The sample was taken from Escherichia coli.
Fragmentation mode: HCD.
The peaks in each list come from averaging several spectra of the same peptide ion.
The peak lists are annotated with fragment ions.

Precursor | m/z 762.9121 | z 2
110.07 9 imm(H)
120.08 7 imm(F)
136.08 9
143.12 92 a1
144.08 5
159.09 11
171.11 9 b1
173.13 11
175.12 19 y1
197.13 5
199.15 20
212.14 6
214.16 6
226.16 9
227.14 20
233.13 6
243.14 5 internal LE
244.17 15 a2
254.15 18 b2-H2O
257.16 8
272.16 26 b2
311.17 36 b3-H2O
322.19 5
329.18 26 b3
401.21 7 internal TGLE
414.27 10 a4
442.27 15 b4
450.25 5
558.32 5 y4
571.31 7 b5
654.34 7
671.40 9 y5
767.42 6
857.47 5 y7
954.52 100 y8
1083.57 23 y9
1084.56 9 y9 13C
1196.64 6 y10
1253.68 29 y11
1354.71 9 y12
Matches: {"(cam)-LTGLEPGELFVHR": "almost certain, 99%"}
PTMs: carbamidomethylation on the N-terminus
Formula: C69H109N19O20
From protein: Carbonic anhydrase 2 (can, P61517)
Species: Escherichia coli
Stretches of unproven order: G7-E8, F10-H12